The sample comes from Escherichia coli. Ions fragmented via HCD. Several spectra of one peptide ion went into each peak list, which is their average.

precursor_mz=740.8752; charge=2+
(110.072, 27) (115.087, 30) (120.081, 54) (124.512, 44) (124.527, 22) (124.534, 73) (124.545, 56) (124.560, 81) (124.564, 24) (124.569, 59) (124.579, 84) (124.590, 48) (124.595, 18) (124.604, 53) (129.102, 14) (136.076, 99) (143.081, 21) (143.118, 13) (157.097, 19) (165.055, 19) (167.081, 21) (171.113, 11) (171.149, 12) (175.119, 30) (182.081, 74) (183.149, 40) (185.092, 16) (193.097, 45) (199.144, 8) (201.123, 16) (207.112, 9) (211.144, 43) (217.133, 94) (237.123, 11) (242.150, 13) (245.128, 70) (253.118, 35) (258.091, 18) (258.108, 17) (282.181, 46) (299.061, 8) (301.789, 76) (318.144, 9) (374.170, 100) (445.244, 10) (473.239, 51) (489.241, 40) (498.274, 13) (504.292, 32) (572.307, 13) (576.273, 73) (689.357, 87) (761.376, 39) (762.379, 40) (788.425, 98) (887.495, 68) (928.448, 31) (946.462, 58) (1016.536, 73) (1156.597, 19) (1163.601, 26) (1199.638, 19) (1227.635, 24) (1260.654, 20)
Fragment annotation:
y1: 175.119
y4: 489.241
y5: 576.273
y6: 689.357
y7: 788.425
y8: 887.495
y9: 1016.536
y10: 1163.601
y11: 1260.654
b3: 318.144
a2: 193.097
internal-PFE: 374.170
internal-PFEV: 473.239
internal-PFEVV: 572.307
imm(F): 120.081
imm(Y): 136.076
Best hit: GYPFEVVLSGQER
Chance of being right: 0.99
Mods: none
Molecular formula: C67H101N17O21
Calculated monoisotopic mass: 1479.7358 Da
Backbone bonds with an ion: 9 of 12
Stretches of unproven order: G1-Y2, G10-E12